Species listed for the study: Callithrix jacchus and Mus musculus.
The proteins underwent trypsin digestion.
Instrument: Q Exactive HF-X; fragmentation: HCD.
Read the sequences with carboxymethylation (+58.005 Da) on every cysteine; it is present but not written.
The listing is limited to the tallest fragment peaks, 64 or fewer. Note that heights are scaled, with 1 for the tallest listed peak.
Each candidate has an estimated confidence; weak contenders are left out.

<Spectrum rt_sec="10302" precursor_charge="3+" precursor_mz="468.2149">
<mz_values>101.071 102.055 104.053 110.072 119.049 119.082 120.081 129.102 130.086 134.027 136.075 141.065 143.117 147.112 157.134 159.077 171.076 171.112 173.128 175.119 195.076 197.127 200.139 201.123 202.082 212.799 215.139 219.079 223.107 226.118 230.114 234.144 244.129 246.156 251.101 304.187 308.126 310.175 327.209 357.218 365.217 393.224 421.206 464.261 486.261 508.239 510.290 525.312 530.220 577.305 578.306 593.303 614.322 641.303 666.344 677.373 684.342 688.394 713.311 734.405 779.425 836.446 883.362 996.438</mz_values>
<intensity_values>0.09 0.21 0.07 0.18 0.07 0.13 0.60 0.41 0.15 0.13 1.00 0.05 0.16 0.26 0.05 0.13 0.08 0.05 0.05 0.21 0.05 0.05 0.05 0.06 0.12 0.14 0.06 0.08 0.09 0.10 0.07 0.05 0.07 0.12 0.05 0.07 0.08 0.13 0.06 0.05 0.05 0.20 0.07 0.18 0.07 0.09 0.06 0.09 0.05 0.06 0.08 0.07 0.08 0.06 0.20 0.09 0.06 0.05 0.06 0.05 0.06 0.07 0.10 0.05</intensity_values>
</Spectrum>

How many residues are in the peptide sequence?
Residues: 11.

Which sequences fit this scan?
YDKICEEAFAR
Estimated confidence: very strong, 99%

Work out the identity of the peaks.
175.119 y(1), 246.156 y(2), 393.224 y(3), 464.261 y(4), 593.303 y(5), 883.362 y(7), 996.438 y(8), 251.101 a(2), 102.055 imm. E, 120.081 imm. F, 136.075 imm. Y